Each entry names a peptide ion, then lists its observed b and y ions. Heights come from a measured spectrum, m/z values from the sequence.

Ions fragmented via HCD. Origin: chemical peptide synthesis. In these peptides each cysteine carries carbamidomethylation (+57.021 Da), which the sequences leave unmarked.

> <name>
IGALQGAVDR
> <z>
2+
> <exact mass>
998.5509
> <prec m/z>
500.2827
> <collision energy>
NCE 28
Mass  norm. int.  ion
171.113  28.0  b2
175.119  8.0  y1
242.150  69.0  b3
290.146  6.0  y2
323.169  9.0  y6^2
355.234  14.0  b4
379.711  12.0  y7^2
389.214  8.0  y3
415.230  5.0  y8^2
443.741  4.0  y9^2
460.251  9.0  y4
483.293  9.0  b5
517.273  100.0  y5
645.331  90.0  y6
758.416  31.0  y7
829.453  19.0  y8
886.474  56.0  y9
//

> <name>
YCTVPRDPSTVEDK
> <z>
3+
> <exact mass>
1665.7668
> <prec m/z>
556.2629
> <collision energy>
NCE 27
Mass  norm. int.  ion
147.113  3.0  y1
262.140  8.0  y2
324.101  17.0  b2
391.182  2.0  y3
425.149  3.0  b3
446.703  1.0  b7^2
523.759  1.0  y9^2
572.286  35.0  y10^2
621.820  14.0  y11^2
672.344  100.0  y12^2
752.359  36.0  y13^2
775.383  7.0  y7
1143.564  2.0  y10
//

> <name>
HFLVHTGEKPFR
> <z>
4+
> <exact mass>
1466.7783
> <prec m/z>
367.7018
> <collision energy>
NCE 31
Mass  norm. int.  ion
175.119  31.0  y1
210.124  32.0  y3^2
212.120  3.0  b5^3
274.171  2.0  y4^2
285.135  36.0  b2
317.677  12.0  b5^2
322.187  49.0  y2
324.507  2.0  y8^3
367.203  9.0  y6^2
368.200  14.0  b6^2
396.711  7.0  b7^2
398.219  25.0  b3
417.727  17.0  y7^2
419.240  100.0  y3
461.233  6.0  b8^2
486.257  9.0  y8^2
497.287  29.0  b4
535.791  3.0  y9^2
547.335  11.0  y4
592.333  1.0  y10^2
634.346  3.0  b5
676.378  2.0  y5
733.399  8.0  y6
834.447  8.0  y7
//

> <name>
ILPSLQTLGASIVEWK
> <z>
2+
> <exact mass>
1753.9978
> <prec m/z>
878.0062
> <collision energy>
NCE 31
Mass  norm. int.  ion
147.113  11.0  y1
227.175  22.0  b2
333.192  47.0  y2
411.260  9.0  b4
462.235  25.0  y3
524.344  3.0  b5
561.303  23.0  y4
616.338  1.0  y11^2
652.403  3.0  b6
672.880  1.0  y12^2
674.387  9.0  y5
761.419  24.0  y6
764.922  83.0  y14^2
821.464  7.0  y15^2
832.456  17.0  y7
889.478  100.0  y8
1002.562  47.0  y9
1103.609  66.0  y10
1231.668  35.0  y11
1344.752  13.0  y12
1431.784  10.0  y13
1528.837  17.0  y14
//

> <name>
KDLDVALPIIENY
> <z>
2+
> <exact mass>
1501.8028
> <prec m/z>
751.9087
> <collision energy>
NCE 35
Mass  norm. int.  ion
182.081  24.0  y1
244.129  8.0  b2
296.124  36.0  y2
357.213  11.0  b3
378.219  6.0  b7^2
425.167  6.0  y3
426.745  24.0  b8^2
472.240  12.0  b4
483.287  3.0  b9^2
538.251  5.0  y4
539.829  2.0  b10^2
571.309  18.0  b5
642.346  26.0  b6
748.388  22.0  y6
755.430  100.0  b7
852.483  10.0  b8
861.472  2.0  y7
965.567  54.0  b9
1078.651  13.0  b10
1207.693  4.0  b11
//

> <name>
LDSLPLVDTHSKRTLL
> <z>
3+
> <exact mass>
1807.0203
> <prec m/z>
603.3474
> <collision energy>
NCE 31
Mass  norm. int.  ion
132.102  6.0  y1
229.118  19.0  b2
316.150  19.0  b3
478.288  4.0  y8^2
502.335  1.0  y4
535.801  2.0  y9^2
585.336  12.0  y10^2
641.878  6.0  y11^2
690.404  100.0  y12^2
717.462  3.0  y6
746.946  5.0  y13^2
782.428  2.0  b14^2
790.462  20.0  y14^2
838.970  4.0  b15^2
847.975  15.0  y15^2
854.521  2.0  y7
955.568  4.0  y8
1070.595  5.0  y9
1169.664  2.0  y10
1379.801  1.0  y12
//

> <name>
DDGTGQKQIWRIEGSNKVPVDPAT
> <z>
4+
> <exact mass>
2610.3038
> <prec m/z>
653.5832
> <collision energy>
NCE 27
Mass  norm. int.  ion
120.066  32.1  y1
191.103  1.2  y2
231.061  3.7  b2
288.155  8.6  y3
389.130  1.2  b4
403.182  1.2  y4
599.304  4.9  y6
643.318  1.2  b11^2
671.676  25.9  b18^3
704.027  3.7  b19^3
737.050  9.9  b20^3
764.381  4.9  b13^2
775.393  100.0  b21^3
794.424  2.5  y22^3
807.743  3.7  b22^3
830.364  1.2  b8
831.422  32.1  b23^3
836.408  3.7  b15^2
893.429  8.6  b16^2
957.477  13.6  b17^2
1007.011  13.6  b18^2
//

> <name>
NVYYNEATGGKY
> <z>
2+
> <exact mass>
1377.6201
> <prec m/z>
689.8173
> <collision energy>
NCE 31
Mass  norm. int.  ion
182.081  11.0  y1
214.119  90.0  b2
310.176  19.0  y2
367.198  8.0  y3
377.182  36.0  b3
424.219  29.0  y4
501.730  1.0  y9^2
525.267  46.0  y5
596.304  28.0  y6
599.280  2.0  b11^2
725.346  16.0  y7
839.389  43.0  y8
1002.453  55.0  y9
1012.437  2.0  b9
1165.516  100.0  y10
1264.584  2.0  y11
//

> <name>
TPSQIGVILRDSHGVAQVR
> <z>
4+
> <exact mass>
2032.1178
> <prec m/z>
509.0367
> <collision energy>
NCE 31
Mass  norm. int.  ion
175.119  17.0  y1
199.108  29.0  b2
237.145  1.0  y4^2
274.187  11.0  y2
286.140  4.0  b3
383.720  9.0  y7^2
402.246  10.0  y3
414.198  8.0  b4
427.236  46.0  y8^2
450.925  4.0  y12^3
468.925  8.0  b13^3
473.283  69.0  y4
484.749  11.0  y9^2
487.932  15.0  b14^3
502.955  48.0  y14^3
520.955  5.0  b15^3
527.282  2.0  b5
540.650  50.0  y15^3
562.800  7.0  y10^2
572.352  15.0  y5
583.336  18.0  y16^3
590.838  9.0  b11^2
612.346  71.0  y17^3
619.342  25.0  y11^2
620.343  6.0  b18^3
629.373  54.0  y6
634.354  5.0  b12^2
644.697  29.0  y18^3
675.884  35.0  y12^2
725.418  16.0  y13^2
731.394  7.0  b14^2
753.929  100.0  y14^2
810.471  53.0  y15^2
853.464  3.0  y8
874.500  7.0  y16^2
918.016  7.0  y17^2
//

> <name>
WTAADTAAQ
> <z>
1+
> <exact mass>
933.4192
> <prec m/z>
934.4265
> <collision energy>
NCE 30
Mass  norm. int.  ion
147.076  64.8  y1
218.114  83.1  y2
288.134  95.8  b2
390.198  29.6  y4
545.235  100.0  b5
646.283  62.0  b6
717.320  60.5  b7
788.357  46.5  b8
//

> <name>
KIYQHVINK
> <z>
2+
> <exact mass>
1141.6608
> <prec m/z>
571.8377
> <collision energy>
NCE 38
Mass  norm. int.  ion
147.113  48.5  y1
242.186  12.1  b2
261.156  100.0  y2
335.687  27.3  b5^2
374.240  39.4  y3
385.221  12.1  b6^2
451.248  6.1  y7^2
473.308  21.2  y4
533.308  12.1  b4
610.367  48.5  y5
670.367  66.6  b5
738.426  12.1  y6
769.436  51.5  b6
882.520  15.1  b7
901.489  60.6  y7
996.562  9.1  b8
1014.573  21.2  y8
//

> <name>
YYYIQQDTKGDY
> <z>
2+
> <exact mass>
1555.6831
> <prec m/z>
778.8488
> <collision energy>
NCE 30
Mass  norm. int.  ion
182.081  10.0  y1
327.134  100.0  b2
354.130  3.0  y3
482.225  16.0  y4
490.197  35.0  b3
583.272  18.0  y5
603.281  3.0  b4
698.299  15.0  y6
826.358  14.0  y7
954.416  16.0  y8
1067.500  19.0  y9
1230.564  16.0  y10
//

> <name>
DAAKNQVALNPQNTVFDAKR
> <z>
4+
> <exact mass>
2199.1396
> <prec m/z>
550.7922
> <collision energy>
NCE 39
Mass  norm. int.  ion
175.119  79.0  y1
187.071  43.0  b2
187.629  9.0  y3^2
258.108  11.0  b3
303.214  11.0  y2
314.656  23.0  b6^2
318.677  11.0  y5^2
364.190  10.0  b7^2
374.251  82.0  y3
386.203  8.0  b4
392.544  8.0  y10^3
399.709  3.0  b8^2
418.735  3.0  y7^2
468.253  2.0  y12^3
475.756  4.0  y8^2
489.278  39.0  y4
500.246  15.0  b5
539.786  6.0  y9^2
588.312  75.0  y10^2
628.305  96.0  b6
636.346  100.0  y5
645.333  7.0  y11^2
701.875  3.0  y12^2
727.373  17.0  b7
735.415  36.0  y6
737.394  3.0  y13^2
798.410  23.0  b8
836.462  33.0  y7
856.442  3.0  b16^2
911.495  4.0  b9
950.505  70.0  y8
1078.564  16.0  y9
1175.617  20.0  y10
//

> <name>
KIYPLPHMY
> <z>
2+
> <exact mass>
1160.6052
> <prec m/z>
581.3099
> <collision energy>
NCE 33
Mass  norm. int.  ion
182.081  4.0  y1
242.186  9.0  b2
308.197  2.0  b5^2
313.122  10.0  y2
379.189  6.0  y6^2
405.250  15.0  b3
425.253  25.0  b7^2
450.181  19.0  y3
460.720  4.0  y7^2
490.773  3.0  b8^2
502.302  3.0  b4
547.233  100.0  y4
615.386  20.0  b5
660.317  8.0  y5
712.439  13.0  b6
757.370  43.0  y6
849.498  11.0  b7
920.433  43.0  y7
1033.518  5.0  y8
//